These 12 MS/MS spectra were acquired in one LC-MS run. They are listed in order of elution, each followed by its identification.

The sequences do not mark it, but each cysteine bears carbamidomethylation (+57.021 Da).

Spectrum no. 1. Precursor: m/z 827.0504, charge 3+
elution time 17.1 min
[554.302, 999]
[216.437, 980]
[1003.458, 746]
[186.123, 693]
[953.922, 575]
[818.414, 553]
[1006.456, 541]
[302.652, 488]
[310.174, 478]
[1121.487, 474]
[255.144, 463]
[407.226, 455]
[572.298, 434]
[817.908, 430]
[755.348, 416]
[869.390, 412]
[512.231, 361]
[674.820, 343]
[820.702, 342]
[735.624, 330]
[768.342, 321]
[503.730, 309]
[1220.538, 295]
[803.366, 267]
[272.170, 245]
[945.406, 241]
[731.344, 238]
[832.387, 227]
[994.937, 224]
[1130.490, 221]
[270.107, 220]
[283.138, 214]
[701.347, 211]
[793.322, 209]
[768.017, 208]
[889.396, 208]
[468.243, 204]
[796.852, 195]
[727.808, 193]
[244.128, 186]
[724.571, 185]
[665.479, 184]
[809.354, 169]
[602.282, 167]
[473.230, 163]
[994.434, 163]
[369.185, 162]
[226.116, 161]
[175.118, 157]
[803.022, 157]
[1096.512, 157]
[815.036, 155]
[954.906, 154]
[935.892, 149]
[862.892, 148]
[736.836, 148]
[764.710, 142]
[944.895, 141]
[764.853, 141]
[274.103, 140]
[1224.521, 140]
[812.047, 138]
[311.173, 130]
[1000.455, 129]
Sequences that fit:
#1 ASEGKVENAEDKVDHNGTEGTYK picked at isotope +1, confident
Calculated monoisotopic mass: 2477.1306 Da | From protein: Expressed conserved protein (A0A068Y743) | Observed mass: 2478.129 Da (M+1 peak) | Order taken from the database: A1-K5, E10-D11, G17-E19, G20-T21, Y22-K23
Peak annotations: 554.30: b6-H2O; 1003.46: y18++; 186.12: GK internal; 953.92: y17++; 1006.46: y9; 310.17: y2; 1121.49: y10; 572.30: b6; 755.35: y7; 869.39: y8; 674.82: y12++; 820.70: prec-H2O+++; 503.73: y9++; 1220.54: y11; 945.41: y17-NH3++; 832.39: y15++; 994.94: y18-NH3++; 1130.49: b11; 270.11: b3-H2O; 701.35: b7; 889.40: y16++; 468.24: y4; 796.85: y14++; 244.13: DK internal; 473.23: b5; 994.43: y18-H2O++; 226.12: y4-NH3++; 736.84: b14++; 944.90: y17-H2O++; 274.10: SEG internal

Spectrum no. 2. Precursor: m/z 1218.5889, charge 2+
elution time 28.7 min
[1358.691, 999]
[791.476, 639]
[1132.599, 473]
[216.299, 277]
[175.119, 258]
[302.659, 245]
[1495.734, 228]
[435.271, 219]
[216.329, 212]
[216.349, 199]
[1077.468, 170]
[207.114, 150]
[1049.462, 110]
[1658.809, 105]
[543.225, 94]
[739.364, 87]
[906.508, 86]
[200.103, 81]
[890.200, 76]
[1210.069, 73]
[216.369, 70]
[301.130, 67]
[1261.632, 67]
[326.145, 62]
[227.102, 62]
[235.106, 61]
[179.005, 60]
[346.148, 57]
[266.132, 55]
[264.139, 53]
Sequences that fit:
#1 SFANGTAQYHPEPEDKVEFIR picked at isotope +1, confident
Calculated monoisotopic mass: 2434.1553 Da | From protein: NADP dependent malic enzyme (EmuJ_000695200, A0A068Y3R1) | Observed mass: 2435.163 Da (M+1 peak) | Order taken from the database: S1-F2, A3-Q8, P13-E14, K16-E18, F19-I20
Peak annotations: 1358.69: y11; 791.48: y6; 1132.60: y9; 175.12: y1; 1495.73: y12; 435.27: y3; 1077.47: b10; 207.11: a2; 1658.81: y13; 739.36: y12-H2O++; 906.51: y7; 200.10: AQ internal; 301.13: YH internal; 1261.63: y10; 227.10: PE internal; 235.11: b2

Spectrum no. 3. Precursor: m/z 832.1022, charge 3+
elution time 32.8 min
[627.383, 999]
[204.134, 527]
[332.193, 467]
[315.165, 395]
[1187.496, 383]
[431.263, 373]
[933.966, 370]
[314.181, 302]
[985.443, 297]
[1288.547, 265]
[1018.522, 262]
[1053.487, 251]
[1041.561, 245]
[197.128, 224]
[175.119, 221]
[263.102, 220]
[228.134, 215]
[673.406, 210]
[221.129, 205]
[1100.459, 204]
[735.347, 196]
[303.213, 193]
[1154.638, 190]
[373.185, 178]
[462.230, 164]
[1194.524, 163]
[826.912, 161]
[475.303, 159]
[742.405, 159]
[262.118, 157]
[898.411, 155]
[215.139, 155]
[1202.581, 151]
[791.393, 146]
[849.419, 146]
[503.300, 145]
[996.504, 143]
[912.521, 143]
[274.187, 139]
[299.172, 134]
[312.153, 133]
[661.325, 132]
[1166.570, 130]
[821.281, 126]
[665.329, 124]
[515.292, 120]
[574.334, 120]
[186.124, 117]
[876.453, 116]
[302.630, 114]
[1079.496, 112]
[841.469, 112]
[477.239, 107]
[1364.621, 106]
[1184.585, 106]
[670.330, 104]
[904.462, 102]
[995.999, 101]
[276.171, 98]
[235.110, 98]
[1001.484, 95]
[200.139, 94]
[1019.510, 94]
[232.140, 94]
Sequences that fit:
#1 KFNIAVCANPSHLEAVDPVVQGK picked at isotope +1, confident
Calculated monoisotopic mass: 2492.2846 Da | From protein: 2-oxoglutarate dehydrogenase, mitochondrial (EmuJ_000429700, A0A068XXW5) | Observed mass: 2493.285 Da (M+1 peak) | Order taken from the database: K1-F2, N3-I4, C7-A8, P10-S11, P18-V19, G22-K23
Peak annotations: 627.38: y6; 204.13: y2; 332.19: y3; 315.17: y3-NH3; 431.26: y4; 933.97: b17++; 314.18: y3-H2O; 1018.52: b9; 1041.56: y10; 197.13: PV internal; 228.13: NI internal; 673.41: b6; 1154.64: y11; 373.19: b3-NH3; 826.91: b15++; 475.30: a4; 742.41: y7; 262.12: FN internal; 1202.58: b11; 791.39: b14++; 503.30: b4; 996.50: y19++ iso1; 912.52: y9; 299.17: NIA internal; 312.15: VDP internal; 661.33: b12-H2O++; 574.33: b5; 186.12: y2-H2O; 876.45: b16++; 841.47: y8; 1184.59: b11-H2O; 670.33: b12++; 904.46: b8; 996.00: y19++; 276.17: b2; 1001.48: b9-NH3; 200.14: NI-CO internal

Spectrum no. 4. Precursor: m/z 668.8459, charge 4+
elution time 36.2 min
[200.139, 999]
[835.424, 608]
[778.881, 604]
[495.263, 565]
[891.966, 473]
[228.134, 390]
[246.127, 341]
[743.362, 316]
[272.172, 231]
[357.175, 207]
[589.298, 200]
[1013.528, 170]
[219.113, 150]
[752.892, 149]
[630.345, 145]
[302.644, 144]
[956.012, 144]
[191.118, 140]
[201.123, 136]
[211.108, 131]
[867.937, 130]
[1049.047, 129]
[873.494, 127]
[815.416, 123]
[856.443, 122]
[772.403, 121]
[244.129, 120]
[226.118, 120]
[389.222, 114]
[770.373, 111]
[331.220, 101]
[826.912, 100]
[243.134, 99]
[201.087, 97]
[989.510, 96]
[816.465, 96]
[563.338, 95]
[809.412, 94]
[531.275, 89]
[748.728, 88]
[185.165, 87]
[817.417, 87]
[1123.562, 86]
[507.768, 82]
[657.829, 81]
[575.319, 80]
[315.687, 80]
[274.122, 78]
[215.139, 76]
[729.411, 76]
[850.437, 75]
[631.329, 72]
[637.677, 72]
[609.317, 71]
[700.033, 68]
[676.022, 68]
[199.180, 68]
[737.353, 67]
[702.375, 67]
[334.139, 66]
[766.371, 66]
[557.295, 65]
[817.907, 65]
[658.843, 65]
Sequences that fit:
#1 NLEAFADKLIAGNHYASPEVAERR picked at isotope +1, confident
Calculated monoisotopic mass: 2670.3514 Da | From protein: Spectrin alpha actinin (EmuJ_000151600, A0A087VZH0) | Observed mass: 2671.354 Da (M+1 peak) | Order taken from the database: N1-L2, G12-N13, A16-E19, V20-E22
Peak annotations: 200.14: a2; 835.42: y15++; 778.88: y14++; 891.97: y16++; 228.13: b2; 743.36: y13++; 357.18: b3; 589.30: y10++; 1013.53: y18++; 219.11: AF internal; 956.01: y17++; 191.12: AF-CO internal; 211.11: b2-NH3; 1049.05: y19++; 815.42: y22+++; 772.40: y21+++; 244.13: DK internal; 770.37: y14-NH3++; 331.22: y2; 826.91: y15-NH3++; 243.13: LE internal; 201.09: EA internal; 748.73: y20+++; 507.77: y9++; 657.83: y11++; 315.69: y5++; 215.14: LE-CO internal; 637.68: y17+++; 676.02: y18+++; 334.14: FAD internal

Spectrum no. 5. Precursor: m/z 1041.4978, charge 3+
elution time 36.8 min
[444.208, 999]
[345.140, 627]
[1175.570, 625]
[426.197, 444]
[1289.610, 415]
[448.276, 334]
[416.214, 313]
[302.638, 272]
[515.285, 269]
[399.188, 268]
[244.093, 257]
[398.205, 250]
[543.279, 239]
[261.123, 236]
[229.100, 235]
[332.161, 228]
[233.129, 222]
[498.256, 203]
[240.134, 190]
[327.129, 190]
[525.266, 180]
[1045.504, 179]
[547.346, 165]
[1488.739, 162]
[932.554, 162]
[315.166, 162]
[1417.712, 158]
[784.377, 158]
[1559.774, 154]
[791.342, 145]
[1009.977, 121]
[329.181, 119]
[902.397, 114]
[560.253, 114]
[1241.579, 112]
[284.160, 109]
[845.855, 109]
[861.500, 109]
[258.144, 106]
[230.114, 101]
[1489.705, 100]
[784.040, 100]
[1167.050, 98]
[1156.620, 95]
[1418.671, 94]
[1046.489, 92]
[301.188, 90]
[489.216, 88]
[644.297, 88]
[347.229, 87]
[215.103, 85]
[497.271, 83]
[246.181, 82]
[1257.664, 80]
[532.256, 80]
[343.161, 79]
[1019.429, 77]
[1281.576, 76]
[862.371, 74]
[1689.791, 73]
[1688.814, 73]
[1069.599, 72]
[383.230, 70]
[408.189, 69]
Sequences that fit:
#1 VTGADVPMPYAGCLEAACTSHASNIVTTVK picked at isotope +2, confident
Calculated monoisotopic mass: 3119.4726 Da | From protein: Pyruvate dehydrogenase E1 component subunit beta (EmuJ_000956200, A0A068YHS6) | Observed mass: 3121.472 Da (M+2 peak) | Order taken from the database: V1-G3, P7-M8, P9-Y10, G12-L14, S23-I25, V29-K30
Peak annotations: 444.21: b5; 345.14: TGAD internal; 1175.57: y22++; 426.20: b5-H2O; 1289.61: y24++; 448.28: y4; 416.21: a5; 515.29: a6; 244.09: GAD internal; 543.28: b6; 261.12: PY internal; 229.10: PM internal; 332.16: PYA internal; 233.13: PY-CO internal; 240.13: b3-H2O; 525.27: b6-H2O; 1045.50: y20++; 547.35: y5; 1488.74: y14; 932.55: y9; 315.17: SNI internal; 1417.71: y13; 1559.77: y15; 1009.98: y19++; 329.18: b4; 560.25: PMPYA internal; 861.50: y8; 258.14: b3; 230.11: TGA internal; 1167.05: y22-NH3++; 1156.62: y11; 301.19: a4; 489.22: PMPY internal; 347.23: y3; 215.10: DV internal; 246.18: y2; 1257.66: y12; 343.16: GADV internal; 1688.81: y16; 1069.60: y10

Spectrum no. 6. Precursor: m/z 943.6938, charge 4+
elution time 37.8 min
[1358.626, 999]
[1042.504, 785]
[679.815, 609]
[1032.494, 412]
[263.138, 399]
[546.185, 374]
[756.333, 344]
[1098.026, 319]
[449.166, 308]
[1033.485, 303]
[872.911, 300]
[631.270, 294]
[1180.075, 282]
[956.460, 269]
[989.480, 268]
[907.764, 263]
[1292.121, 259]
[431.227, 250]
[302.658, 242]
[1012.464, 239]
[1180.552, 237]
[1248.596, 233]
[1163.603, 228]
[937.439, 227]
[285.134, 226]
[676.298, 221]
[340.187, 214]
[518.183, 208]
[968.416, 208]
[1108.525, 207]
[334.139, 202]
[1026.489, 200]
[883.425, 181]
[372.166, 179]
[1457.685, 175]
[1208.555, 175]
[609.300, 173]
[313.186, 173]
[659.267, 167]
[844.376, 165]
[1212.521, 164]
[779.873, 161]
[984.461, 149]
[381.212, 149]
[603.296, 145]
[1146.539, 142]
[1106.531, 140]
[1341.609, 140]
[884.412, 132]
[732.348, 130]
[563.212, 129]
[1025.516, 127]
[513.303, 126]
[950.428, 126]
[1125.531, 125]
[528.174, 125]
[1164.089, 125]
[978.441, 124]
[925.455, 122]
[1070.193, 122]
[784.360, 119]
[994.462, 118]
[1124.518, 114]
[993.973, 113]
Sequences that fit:
#1 FGEDNIEVFHSHFQPLEWTVPHRPDNTCYAK picked at isotope +1, confident
Calculated monoisotopic mass: 3769.7372 Da | From protein: thioredoxin-disulfide reductase (NADPH) (EmuJ_000222300, A0A087W1F1) | Observed mass: 3770.746 Da (M+1 peak) | Order taken from the database: G2-E3, F9-H10, P21-H22, P24-D25, N26-C28, Y29-K31
Peak annotations: 1358.63: y11; 1042.50: y17++; 679.82: y11++; 1032.49: y25+++; 546.19: b5-NH3; 756.33: y6; 1098.03: y18-NH3++; 449.17: b4; 1033.49: y17-H2O++; 872.91: y14++; 1180.08: y19++; 956.46: y23+++; 989.48: y24+++; 1292.12: y21++; 1248.60: y20++; 937.44: y15++; 285.13: FH internal; 676.30: b6; 340.19: PLE internal; 968.42: y8; 334.14: b3; 372.17: FHS internal; 1457.69: y12; 1208.56: y30+++; 659.27: b6-NH3; 844.38: b14++; 779.87: y13++; 381.21: y3; 603.30: PHRPD internal; 1146.54: y28+++; 1106.53: y18++; 1341.61: y11-NH3; 563.21: b5; 1125.53: y9 iso1; 1070.19: y26+++; 1124.52: y9; 993.97: y16++

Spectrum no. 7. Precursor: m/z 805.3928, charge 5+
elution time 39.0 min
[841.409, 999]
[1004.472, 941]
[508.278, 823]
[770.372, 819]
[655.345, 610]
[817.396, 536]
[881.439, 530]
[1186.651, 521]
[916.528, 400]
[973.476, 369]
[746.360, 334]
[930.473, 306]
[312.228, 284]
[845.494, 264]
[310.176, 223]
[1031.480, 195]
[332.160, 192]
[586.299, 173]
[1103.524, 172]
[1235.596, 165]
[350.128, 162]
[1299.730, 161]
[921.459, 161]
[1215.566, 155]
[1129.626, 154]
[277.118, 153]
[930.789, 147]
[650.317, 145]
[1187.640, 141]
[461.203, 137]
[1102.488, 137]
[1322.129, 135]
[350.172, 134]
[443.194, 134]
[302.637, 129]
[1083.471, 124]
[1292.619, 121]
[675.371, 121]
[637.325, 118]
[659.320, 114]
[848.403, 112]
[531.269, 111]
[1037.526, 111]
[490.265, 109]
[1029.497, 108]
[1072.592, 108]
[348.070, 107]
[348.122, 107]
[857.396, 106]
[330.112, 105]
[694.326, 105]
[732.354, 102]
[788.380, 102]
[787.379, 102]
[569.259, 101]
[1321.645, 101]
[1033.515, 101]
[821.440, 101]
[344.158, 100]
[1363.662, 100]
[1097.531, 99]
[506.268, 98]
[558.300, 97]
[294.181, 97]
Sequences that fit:
#1 VYSVHSNEDAIKHELITHGPVEADFEVYADFPTYK picked at isotope +2, probable
Calculated monoisotopic mass: 4019.9218 Da | From protein: Cathepsin B-like cysteine proteinase (EmCBP1, E9RH13) | Observed mass: 4021.928 Da (M+2 peak) | Order taken from the database: V1-S3, V4-H5, S6-N7, E8-A10, K12-H18, G19-D24, F25-E26, P32-T33, Y34-K35
Peak annotations: 841.41: y7; 1004.47: y8; 508.28: y4; 770.37: y6; 655.35: y5; 881.44: b24+++; 973.48: b26+++; 310.18: y2; 332.16: b3-H2O; 586.30: b5; 1215.57: b11; 277.12: FE internal; 461.20: DFPT internal; 1102.49: b10; 350.17: b3; 1037.53: b18++; 490.27: y4-H2O; 732.35: b13-NH3++; 788.38: b7 iso1; 787.38: b7; 1321.65: b24++; 558.30: a5

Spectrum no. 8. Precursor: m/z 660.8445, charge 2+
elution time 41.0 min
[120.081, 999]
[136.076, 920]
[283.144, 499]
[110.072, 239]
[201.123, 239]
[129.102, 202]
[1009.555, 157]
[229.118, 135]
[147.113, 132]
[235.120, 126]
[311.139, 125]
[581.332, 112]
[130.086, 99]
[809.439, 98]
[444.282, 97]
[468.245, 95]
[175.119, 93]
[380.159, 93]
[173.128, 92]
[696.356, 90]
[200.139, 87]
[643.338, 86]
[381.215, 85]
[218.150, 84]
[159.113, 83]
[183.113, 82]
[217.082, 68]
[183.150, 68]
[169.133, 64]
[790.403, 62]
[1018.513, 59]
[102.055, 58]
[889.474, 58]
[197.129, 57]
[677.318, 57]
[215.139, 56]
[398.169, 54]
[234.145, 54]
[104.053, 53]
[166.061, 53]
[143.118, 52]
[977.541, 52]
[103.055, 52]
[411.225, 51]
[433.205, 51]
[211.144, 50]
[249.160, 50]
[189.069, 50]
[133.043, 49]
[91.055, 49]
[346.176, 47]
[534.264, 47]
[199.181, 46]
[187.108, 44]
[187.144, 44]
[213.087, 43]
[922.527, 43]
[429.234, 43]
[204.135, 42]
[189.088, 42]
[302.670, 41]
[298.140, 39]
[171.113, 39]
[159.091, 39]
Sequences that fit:
#1 FYSLLDLSYAK picked at isotope +1, probable
Calculated monoisotopic mass: 1318.6809 Da | From protein: Dolichyl-diphosphooligosaccharide--protein glycosyltransferase subunit STT3A (EmuJ_000999300, A0A068YBW5) | Observed mass: 1319.674 Da (M+1 peak) | Order taken from the database: F1-Y2
Peak annotations: 120.08: Imm-F; 136.08: Imm-Y; 283.14: a2; 201.12: y2-NH3; 129.10: y1-H2O; 1009.56: y9; 229.12: LD internal; 147.11: y1; 311.14: b2; 581.33: y5; 130.09: y1-NH3; 809.44: y7; 468.25: y4; 380.16: b3-H2O; 696.36: y6; 200.14: y2-H2O; 381.22: y3; 218.15: y2; 398.17: b3; 922.53: y8; 429.23: SLLD internal

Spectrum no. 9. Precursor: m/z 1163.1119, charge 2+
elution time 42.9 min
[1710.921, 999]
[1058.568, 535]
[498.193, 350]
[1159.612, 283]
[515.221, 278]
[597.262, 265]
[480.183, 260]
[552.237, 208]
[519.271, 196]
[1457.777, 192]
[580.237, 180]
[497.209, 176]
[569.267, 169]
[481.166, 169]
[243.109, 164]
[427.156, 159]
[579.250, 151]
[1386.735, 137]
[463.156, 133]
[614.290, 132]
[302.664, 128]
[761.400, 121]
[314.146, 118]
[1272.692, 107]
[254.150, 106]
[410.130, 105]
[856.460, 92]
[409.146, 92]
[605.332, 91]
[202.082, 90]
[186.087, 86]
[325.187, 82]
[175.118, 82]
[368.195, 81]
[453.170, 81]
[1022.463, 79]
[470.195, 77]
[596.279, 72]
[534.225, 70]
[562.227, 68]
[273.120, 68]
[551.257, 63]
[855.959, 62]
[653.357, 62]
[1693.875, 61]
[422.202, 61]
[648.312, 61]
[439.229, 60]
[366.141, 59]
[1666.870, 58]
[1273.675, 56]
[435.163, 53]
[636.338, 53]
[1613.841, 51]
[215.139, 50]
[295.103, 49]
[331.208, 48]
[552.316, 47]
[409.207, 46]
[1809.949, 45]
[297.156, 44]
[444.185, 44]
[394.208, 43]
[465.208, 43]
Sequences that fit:
#1 SNAGNAVPGVANLTPTVLEGMGVR picked at isotope +1, confident
Calculated monoisotopic mass: 2323.1954 Da | From protein: Hypothetical transcript (EmuJ_000264300, A0A087W2U5) | Observed mass: 2324.209 Da (M+1 peak) | Order taken from the database: S1-N2, G4-N5, P8-V10, P15-V17, G20-M21, G22-V23
Peak annotations: 1710.92: y17; 1058.57: y10; 498.19: b6-NH3; 1159.61: y11; 515.22: b6; 597.26: b7-NH3; 519.27: y5; 1457.78: y14; 497.21: b6-H2O; 243.11: NAG internal; 427.16: b5-NH3; 1386.74: y13; 614.29: b7; 761.40: y7; 314.15: AGNA internal; 1272.69: y12; 254.15: VPG internal; 856.46: y17++ iso1; 202.08: b2; 186.09: NA internal; 325.19: AVPG internal; 175.12: y1; 596.28: b7-H2O; 273.12: b3; 855.96: y17++; 1693.88: y17-NH3; 648.31: y6; 439.23: PGVAN internal; 215.14: LT internal; 331.21: y3; 552.32: PGVANL internal; 444.19: b5

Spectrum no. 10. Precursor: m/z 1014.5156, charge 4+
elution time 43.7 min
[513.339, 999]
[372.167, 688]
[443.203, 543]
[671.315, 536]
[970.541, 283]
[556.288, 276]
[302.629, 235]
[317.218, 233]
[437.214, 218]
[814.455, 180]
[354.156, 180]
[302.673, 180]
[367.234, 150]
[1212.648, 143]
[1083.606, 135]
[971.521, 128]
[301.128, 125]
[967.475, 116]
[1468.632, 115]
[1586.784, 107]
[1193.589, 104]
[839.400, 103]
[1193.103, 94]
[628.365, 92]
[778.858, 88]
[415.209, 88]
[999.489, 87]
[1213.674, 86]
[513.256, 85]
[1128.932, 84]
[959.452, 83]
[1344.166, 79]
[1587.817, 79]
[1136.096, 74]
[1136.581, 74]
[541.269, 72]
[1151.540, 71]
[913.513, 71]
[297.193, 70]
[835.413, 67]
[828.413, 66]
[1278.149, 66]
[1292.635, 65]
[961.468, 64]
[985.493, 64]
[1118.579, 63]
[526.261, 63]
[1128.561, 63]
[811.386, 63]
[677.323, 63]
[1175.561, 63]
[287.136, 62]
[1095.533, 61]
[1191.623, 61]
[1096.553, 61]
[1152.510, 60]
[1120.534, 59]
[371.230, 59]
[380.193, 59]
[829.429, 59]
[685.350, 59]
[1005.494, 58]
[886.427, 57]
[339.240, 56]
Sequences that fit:
#1 AYHAIDPAKNWTMGINGETGQLVDMKELGVWDPVAVK picked at isotope +1, probable
#2 AYHAIDPAKNWTMGIN[Deamidated]GETGQLVDMKELGVWDPVAVK, unlikely
Either deamidation, or the instrument picked a heavier isotope.
Calculated monoisotopic mass: 4053.0128 Da | From protein: T-complex protein 1 subunit gamma (EmuJ_000872100, A0A068YCU0) | Observed mass: 4054.033 Da (M+1 peak) | Order taken from the database: A1-H3, P7-A8, K9-N10, W11-M13, G17-K26, P33-V34, A35-K37
Peak annotations (first sequence): 513.34: y5; 372.17: b3; 443.20: b4; 671.32: b6; 970.54: y9; 556.29: b5; 317.22: y3; 437.21: HAID internal; 814.46: y7; 354.16: b3-H2O; 367.23: PVAV internal; 1212.65: y11; 1083.61: y10; 301.13: YH internal; 839.40: b8; 1193.10: y22++; 628.37: y6; 778.86: b14++; 415.21: a4; 1136.10: y21++; 541.27: b10++; 913.51: y8; 297.19: PAK internal; 835.41: b15++; 1278.15: y24++; 1128.56: y31+++; 287.14: TGQ internal; 371.23: KEL internal

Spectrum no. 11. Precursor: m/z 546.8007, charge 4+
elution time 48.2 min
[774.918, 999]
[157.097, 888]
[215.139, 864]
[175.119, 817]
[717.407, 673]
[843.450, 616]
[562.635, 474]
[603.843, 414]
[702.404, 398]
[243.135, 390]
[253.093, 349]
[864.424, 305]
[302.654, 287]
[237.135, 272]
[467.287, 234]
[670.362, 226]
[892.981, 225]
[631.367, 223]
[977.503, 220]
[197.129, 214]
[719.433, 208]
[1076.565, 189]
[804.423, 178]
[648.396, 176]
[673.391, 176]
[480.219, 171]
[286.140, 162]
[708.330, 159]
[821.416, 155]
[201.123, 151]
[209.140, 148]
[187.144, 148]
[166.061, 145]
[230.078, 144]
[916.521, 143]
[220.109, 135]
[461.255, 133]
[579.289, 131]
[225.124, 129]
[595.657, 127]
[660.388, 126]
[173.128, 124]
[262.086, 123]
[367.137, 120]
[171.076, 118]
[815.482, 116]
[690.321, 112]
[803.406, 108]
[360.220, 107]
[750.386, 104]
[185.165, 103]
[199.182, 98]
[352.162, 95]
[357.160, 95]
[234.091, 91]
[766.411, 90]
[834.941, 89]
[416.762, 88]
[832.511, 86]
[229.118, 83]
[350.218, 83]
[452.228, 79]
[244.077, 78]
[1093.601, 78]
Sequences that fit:
#1 GVEIVHDNIICTIAGLFRR picked at isotope +1, confident
Calculated monoisotopic mass: 2182.1681 Da | From protein: long-chain-fatty-acid--CoA ligase (EmuJ_000376500, A0A068XW80) | Observed mass: 2183.174 Da (M+1 peak) | Order taken from the database: G1-V2, G15-R18
Peak annotations: 774.92: y13++; 157.10: b2; 215.14: TI internal; 175.12: y1; 717.41: y12++; 843.45: y14++; 562.64: y14+++; 603.84: y10++; 702.40: y6-NH3; 243.14: EI internal; 253.09: HD internal; 864.42: b8; 237.14: VH internal; 467.29: y8++; 670.36: b18+++; 892.98: y15++; 631.37: y5-NH3; 977.50: b9; 197.13: TI-H2O internal; 719.43: y6; 1076.57: y9-NH3; 648.40: y5; 480.22: HDNI internal; 286.14: b3; 201.12: VE-CO internal; 209.14: VH-CO internal; 187.14: TI-CO internal; 230.08: DN internal; 461.26: y3-NH3; 225.12: EI-H2O internal; 595.66: y15+++; 660.39: y11++; 262.09: CT internal; 367.14: HDN internal; 815.48: y7-NH3; 360.22: y6++; 750.39: b7; 352.16: VHD internal; 234.09: CT-CO internal; 766.41: y13-NH3++; 834.94: y14-NH3++; 416.76: y7++; 832.51: y7; 229.12: VE internal; 350.22: IVH internal; 244.08: CT-H2O internal; 1093.60: y9

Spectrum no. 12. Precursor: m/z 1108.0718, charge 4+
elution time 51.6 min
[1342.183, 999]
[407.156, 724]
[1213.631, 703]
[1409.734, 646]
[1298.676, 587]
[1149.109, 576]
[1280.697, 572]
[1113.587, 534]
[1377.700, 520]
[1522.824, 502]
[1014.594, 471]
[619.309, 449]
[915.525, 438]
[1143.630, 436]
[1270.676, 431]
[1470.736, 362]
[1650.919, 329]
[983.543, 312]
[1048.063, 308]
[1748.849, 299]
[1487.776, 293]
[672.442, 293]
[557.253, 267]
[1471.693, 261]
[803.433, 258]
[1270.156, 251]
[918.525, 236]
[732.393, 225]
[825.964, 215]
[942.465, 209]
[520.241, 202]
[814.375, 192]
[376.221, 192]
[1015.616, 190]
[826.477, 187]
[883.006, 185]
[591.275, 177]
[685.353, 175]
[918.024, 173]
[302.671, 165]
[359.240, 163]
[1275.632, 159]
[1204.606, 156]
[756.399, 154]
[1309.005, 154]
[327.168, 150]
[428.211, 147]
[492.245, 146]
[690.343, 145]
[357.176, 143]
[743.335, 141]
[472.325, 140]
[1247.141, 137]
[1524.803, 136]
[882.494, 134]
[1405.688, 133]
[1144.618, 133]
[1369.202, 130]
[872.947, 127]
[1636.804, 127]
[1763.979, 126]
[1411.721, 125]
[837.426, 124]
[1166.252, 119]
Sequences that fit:
#1 IVYQDIAKPQTTEWASGLEAMEMALKIEHEVNESILALR picked at isotope +2, confident
Calculated monoisotopic mass: 4426.2553 Da | From protein: Ferritin (EmuJ_000382200, A0A068Y3H6) | Observed mass: 4428.258 Da (M+2 peak) | Order taken from the database: I1-V2, Q4-D5, P9-E13, N32-E33, S34-I35, A37-R39
Peak annotations: 1342.18: y24++; 407.16: YQD internal; 1213.63: y21++; 1409.73: y12; 1298.68: y23++; 1149.11: y20++; 1280.70: y11; 1113.59: y19++; 1377.70: y25++; 1522.82: y13; 1014.59: y9; 619.31: b5; 915.53: y8; 1143.63: y10; 1470.74: y26++; 1650.92: y14; 983.54: y17++; 1048.06: y18++; 1748.85: y31++; 1487.78: b13; 672.44: y6; 557.25: PQTTE internal; 803.43: b7; 1270.16: y22++; 918.53: y16++ iso1; 732.39: b6; 825.96: y14++; 520.24: YQDI internal; 376.22: b3; 918.02: y16++; 359.24: y3; 1204.61: y21-H2O++; 327.17: PQT internal; 428.21: QDIA internal; 357.18: QDI internal; 743.34: PQTTEW internal; 472.33: y4; 882.49: y15++; 1405.69: y37+++; 1369.20: y25-NH3++; 872.95: b15++; 1763.98: y15; 837.43: b14++; 1166.25: y31+++

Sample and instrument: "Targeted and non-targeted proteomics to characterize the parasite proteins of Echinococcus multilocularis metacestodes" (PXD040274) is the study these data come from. Species of origin: Echinococcus multilocularis. The study characterises the proteome of in vitro grown Echinococcus multilocularis metacestodes, comparing vesicle tissue, vesicle fluid and conditioned culture medium, plus vesicle fluid from infected mice, and uses targeted proteomics to follow uptake of HA-tagged antigen B subunits. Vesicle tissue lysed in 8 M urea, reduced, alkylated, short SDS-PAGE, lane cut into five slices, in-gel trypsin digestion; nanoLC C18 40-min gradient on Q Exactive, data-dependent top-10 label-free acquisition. Sample details: material: metacestode vesicle tissue; method: nanoLC C18, Q Exactive, data-dependent label-free. Protease for the digest: trypsin. The technique used to fragment the peptides was HCD.